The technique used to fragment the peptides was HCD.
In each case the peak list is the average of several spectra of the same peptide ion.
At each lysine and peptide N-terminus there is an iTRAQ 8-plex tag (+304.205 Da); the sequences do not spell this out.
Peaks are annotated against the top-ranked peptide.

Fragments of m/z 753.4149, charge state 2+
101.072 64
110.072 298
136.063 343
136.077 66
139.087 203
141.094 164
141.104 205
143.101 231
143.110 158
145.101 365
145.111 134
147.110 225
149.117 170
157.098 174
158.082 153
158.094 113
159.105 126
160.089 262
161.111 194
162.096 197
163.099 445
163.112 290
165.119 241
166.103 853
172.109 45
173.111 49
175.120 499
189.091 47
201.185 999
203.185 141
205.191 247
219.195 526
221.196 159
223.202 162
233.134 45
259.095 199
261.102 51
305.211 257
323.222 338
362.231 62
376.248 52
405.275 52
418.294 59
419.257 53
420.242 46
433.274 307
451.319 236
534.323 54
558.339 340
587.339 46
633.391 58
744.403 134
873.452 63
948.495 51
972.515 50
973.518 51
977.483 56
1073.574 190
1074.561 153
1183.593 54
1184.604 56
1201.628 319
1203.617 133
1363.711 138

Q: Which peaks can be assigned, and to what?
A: y1 +R (175.120), y5 (558.339), y7 +AD (744.403), y8 +E (873.452), y9 +V (972.515), y10 +T (1073.574), b1 +Q (433.274), b2 +T (534.323), b3 +V (633.391), b6 +EAD (948.495), y1-NH3 (158.094), a1 (405.275), immonium Q (101.072), intact tag (305.211), y9 iso1 (973.518), y10 iso1 (1074.561)

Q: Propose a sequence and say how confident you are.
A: QTVEADVNGLR (secure)

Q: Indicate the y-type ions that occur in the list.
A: y1, y5, y7, y8, y9 and y10.